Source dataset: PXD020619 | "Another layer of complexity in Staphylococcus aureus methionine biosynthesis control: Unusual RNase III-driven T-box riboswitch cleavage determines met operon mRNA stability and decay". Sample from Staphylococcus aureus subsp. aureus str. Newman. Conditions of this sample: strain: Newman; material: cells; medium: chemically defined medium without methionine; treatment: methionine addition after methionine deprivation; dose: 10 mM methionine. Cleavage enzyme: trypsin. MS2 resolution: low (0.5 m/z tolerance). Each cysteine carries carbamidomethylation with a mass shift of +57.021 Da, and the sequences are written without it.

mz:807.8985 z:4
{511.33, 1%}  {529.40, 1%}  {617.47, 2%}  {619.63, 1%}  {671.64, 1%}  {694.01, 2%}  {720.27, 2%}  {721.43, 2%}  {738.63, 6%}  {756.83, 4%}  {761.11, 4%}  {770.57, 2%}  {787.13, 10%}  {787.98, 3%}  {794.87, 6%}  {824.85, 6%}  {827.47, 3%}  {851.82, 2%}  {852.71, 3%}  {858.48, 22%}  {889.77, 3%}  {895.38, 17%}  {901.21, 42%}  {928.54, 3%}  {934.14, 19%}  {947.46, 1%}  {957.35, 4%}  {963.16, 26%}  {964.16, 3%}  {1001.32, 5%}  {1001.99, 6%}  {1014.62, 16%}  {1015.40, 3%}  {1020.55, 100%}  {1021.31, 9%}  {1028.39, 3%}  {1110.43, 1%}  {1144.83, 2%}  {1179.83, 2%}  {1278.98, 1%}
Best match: GIGDSVQTLNSSVDRVTNSITHNISQNEDK
Probability correct: 90%
Mods: none
Molecular formula: C131H218N42O53
Theoretical neutral mass: 3227.5654 Da
Mass error: -0.2 ppm
Bonds covered: 9 of 29
Protein: UPF0478 protein SAV1739 (SAV1739, Q99TC5)
Position in protein: 85-114
Stretches of unproven order: G1-I2, T8-L9, N10-D14, R15-I24, S25-K30
Fragment ions: 720.27: y6+; 928.54: y16++; 787.13: y21+++; 858.48: y23+++; 901.21: y24+++; 934.14: y25+++; 963.16: y26+++; 1001.32: y27+++; 1020.55: y28+++